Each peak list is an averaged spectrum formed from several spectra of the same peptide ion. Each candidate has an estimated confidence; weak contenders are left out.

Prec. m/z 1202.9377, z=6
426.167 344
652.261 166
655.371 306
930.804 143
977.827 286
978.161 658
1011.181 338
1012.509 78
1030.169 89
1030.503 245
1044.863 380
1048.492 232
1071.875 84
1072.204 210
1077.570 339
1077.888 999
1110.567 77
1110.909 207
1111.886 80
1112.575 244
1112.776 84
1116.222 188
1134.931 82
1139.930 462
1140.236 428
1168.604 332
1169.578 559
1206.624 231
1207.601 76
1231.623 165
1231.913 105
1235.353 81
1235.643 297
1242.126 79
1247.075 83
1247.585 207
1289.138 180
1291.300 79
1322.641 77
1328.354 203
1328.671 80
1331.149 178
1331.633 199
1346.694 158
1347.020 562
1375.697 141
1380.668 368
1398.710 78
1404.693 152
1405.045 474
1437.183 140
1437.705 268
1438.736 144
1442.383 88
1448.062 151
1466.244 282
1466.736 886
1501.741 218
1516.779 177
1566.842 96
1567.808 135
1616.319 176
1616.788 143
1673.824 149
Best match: DYFPEPVTVSWNSGALTSGVHTFPAVLQSSGLYSLSSVVTVPSSSLGTQ(deam)TYIC(cam)NVNHKPSNTKVDKR
How sure: 25%
Also possible: DYFPEPVTVSWNSGALTSGVHTFPAVLQSSGLYSLSSVVTVPSSSLGTQTYIC(cam)N(deam)VNHKPSNTKVDKR (25%); DYFPEPVTVSWNSGALTSGVHTFPAVLQSSGLYSLSSVVTVPSSSLGTQTYIC(cam)NVN(deam)HKPSNTKVDKR (20%); DYFPEPVTVSWN(deam)SGALTSGVHTFPAVLQSSGLYSLSSVVTVPSSSLGTQTYIC(cam)NVNHKPSNTKVDKR (5%)
The peaks do not settle the modification site.
Marked peaks, taking the likeliest candidate: b3 (426.17) | b5 (652.26) | y11²⁺ (655.37) | y26³⁺ (978.16) | y27³⁺ (1011.18) | b9-H2O (1030.50) | y28³⁺ (1044.86) | b9 (1048.49) | y29³⁺ (1077.89) | y30³⁺ (1110.91) | y31³⁺ (1139.93) | y33³⁺ (1206.62) | y34³⁺ (1235.64) | b23²⁺ (1247.08) | b23²⁺+i (1247.59) | b25-NH3²⁺ (1322.64) | b25²⁺ (1331.15) | b25²⁺+i (1331.63) | y37³⁺ (1346.69) | y37³⁺+i (1347.02) | y38³⁺ (1375.70) | b26²⁺ (1380.67) | y39³⁺ (1404.69) | y39³⁺+i (1405.05) | y26²⁺ (1466.74) | y29²⁺ (1616.32) | b31²⁺ (1616.79)

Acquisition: The data were collected using HCD fragmentation.